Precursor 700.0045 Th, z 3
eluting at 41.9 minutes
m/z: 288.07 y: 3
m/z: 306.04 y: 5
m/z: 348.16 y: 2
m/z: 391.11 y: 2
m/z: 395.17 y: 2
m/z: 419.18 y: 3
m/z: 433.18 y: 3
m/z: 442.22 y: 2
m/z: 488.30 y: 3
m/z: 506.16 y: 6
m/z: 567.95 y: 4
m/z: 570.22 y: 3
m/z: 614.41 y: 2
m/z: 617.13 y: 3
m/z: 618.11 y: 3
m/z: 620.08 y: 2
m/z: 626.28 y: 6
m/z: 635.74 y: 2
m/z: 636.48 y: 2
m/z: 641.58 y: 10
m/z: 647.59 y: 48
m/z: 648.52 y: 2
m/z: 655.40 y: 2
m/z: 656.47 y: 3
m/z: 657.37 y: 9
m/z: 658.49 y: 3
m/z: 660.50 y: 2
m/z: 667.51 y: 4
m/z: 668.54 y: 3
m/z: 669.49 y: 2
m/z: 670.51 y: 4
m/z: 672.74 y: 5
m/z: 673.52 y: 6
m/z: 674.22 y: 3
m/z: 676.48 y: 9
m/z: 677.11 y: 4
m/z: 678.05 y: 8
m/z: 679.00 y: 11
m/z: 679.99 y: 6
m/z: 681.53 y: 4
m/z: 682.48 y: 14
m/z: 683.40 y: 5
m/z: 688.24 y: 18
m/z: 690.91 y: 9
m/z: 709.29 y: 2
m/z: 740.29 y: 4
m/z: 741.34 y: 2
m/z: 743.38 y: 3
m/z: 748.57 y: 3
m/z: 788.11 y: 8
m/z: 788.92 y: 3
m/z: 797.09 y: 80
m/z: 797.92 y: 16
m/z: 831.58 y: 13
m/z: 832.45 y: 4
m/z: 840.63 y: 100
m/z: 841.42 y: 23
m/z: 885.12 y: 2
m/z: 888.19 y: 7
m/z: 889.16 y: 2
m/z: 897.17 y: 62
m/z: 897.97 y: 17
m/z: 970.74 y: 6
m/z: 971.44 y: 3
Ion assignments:
ion	m/z
y4	433.18
y5 +H	570.22
y7 +AV	740.29
y11 2+	567.95
y13 2+ +FV	690.91
y14 2+ +D	748.57
y15 2+ +P	797.09
y16 2+ +S	840.63
y17 2+ +I	897.17
y18 3+ +M(+15.99)	647.59
y19 3+ +S	676.48
b3 +ASM(+15.99)	306.04
b4 +I	419.18
b5 +S	506.16
y15-H2O 2+	788.11
y16-H2O 2+	831.58
b3-H2O	288.07
b5-H2O	488.30
y7 isotope	741.34
Interpretation: ASM(+15.99)ISPDFVGHTVAVHN(+0.98)GNK (confidence 0.80); else ASM(+15.99)ISPDFVGHTVAVHNGN(+0.98)K (confidence 0.15)
Neutral mass: 2096.992 Da

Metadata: Digested with trypsin. Instrument used: LTQ Orbitrap Velos. Fragmentation used: CID. Low-resolution MS/MS; allow 0.5 m/z on fragment masses.